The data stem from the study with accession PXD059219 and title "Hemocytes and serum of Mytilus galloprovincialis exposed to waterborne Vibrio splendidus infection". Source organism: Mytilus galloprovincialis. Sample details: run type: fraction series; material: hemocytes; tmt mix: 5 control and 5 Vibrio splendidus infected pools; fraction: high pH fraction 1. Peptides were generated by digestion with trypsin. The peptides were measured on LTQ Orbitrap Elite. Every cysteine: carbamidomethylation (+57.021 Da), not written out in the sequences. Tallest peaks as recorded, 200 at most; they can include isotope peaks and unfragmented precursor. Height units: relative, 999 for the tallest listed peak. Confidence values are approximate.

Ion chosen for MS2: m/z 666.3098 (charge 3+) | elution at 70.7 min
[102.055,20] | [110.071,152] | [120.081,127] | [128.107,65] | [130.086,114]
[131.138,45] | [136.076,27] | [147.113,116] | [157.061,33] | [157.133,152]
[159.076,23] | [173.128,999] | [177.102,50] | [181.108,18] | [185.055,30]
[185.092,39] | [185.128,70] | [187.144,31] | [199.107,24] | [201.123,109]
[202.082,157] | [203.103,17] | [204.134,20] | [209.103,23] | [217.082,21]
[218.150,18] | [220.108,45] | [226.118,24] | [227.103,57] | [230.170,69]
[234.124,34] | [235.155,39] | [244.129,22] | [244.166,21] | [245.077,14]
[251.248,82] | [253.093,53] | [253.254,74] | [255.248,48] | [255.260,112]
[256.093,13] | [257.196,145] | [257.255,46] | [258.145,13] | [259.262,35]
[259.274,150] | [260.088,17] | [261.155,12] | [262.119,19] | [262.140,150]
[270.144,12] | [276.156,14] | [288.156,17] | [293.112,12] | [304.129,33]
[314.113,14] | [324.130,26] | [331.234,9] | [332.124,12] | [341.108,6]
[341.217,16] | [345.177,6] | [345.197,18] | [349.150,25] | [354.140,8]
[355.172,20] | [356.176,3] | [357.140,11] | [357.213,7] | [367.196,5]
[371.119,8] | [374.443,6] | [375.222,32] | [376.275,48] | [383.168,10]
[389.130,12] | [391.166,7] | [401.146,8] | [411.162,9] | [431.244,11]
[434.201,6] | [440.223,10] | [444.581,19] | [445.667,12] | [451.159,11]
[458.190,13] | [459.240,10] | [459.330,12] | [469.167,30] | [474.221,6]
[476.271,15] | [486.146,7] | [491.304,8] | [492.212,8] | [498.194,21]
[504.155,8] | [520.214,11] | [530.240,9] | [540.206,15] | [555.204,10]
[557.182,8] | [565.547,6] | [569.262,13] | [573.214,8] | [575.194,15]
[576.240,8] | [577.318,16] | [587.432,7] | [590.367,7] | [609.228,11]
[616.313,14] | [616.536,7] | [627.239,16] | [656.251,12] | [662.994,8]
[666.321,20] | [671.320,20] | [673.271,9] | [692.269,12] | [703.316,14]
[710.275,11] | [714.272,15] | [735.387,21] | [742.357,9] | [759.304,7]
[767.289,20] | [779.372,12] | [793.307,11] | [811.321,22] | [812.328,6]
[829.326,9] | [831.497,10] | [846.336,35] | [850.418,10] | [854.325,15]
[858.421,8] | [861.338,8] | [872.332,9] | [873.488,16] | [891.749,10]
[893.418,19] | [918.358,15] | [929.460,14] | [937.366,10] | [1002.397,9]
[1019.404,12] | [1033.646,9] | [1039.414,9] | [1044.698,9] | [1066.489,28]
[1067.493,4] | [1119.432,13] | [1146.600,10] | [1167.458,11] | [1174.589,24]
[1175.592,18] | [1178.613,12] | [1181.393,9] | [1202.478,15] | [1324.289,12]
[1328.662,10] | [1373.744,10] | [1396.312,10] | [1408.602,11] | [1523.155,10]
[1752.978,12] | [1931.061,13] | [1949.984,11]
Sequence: SISNFSSAHDTDGTTTIDK (99%)
Modified residues: none
Calculated monoisotopic mass: 1995.9021 Da
Mass error: +2.7 ppm
Backbone bonds with an ion: 10 of 18
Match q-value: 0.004
From protein: Transglutaminase 1 (MGAL_10B021275, A0A8B6FEN0)
Position in protein: 374-392
Precursor neutral mass: 1995.908 Da
Order taken from the database: S1-I2, N4-H9, D10-T11, G13-T14
Identified fragments: {"110.071": "imm H", "120.081": "imm F", "130.086": "y1-NH3+", "147.113": "y1+", "159.076": "SA internal", "173.128": "a2+", "181.108": "AH-CO internal", "185.092": "TT-H2O internal", "201.123": "b2+", "202.082": "SN internal", "203.103": "TT internal", "209.103": "AH internal", "217.082": "DT internal", "234.124": "NF-CO internal", "244.129": "y2-H2O+", "253.093": "HD internal", "262.119": "NF internal", "262.140": "y2+", "270.144": "b3-H2O+", "288.156": "b3+", "324.130": "AHD internal", "349.150": "SNF internal", "354.140": "HDT internal", "357.213": "y3-H2O+", "375.222": "y3+", "383.168": "SSAH internal", "389.130": "DTDG internal", "411.162": "SAHD internal", "459.240": "y4-NH3+", "469.167": "HDTD internal", "476.271": "y4+", "577.318": "y5+", "735.387": "y7+", "850.418": "y8+", "1066.489": "y10+", "1067.493": "y10+ isotope"}